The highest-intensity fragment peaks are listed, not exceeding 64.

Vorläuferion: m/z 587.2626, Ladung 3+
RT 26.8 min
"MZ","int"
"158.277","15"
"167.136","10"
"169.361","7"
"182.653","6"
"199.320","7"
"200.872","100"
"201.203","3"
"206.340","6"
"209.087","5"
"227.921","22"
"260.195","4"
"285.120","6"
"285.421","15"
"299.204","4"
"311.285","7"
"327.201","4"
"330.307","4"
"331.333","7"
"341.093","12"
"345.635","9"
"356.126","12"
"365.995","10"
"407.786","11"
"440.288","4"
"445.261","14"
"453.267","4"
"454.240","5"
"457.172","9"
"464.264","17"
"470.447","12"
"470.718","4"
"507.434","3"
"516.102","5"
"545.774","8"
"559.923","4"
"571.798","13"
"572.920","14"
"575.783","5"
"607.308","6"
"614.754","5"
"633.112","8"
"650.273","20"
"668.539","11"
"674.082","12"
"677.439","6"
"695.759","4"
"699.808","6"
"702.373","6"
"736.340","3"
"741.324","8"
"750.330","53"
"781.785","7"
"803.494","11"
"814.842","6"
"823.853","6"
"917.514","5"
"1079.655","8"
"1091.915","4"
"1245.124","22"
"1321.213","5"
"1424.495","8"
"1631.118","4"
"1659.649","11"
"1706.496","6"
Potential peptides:
1. IM[Oxidation]TVAIDADEDEHQ[Deamidated]R 45%
Fragment annotation: 614.754: y10 2+, 650.273: y11 2+, 699.808: y12 2+, 750.330: y13 2+, 823.853: y14 2+, 741.324: y13-H2O 2+, 814.842: y14-H2O 2+

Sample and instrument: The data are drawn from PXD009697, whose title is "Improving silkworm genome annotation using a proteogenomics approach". Sample origin: Bombyx mori. Proteins extracted, separated by SDS-PAGE, in-gel digested; peptides analysed by shotgun nanoflow LC-MS/MS on an Ettan MDLC system coupled to an LTQ-Orbitrap. Digestion of the proteins employed trypsin. Measurements were performed with LTQ Orbitrap as the instrument.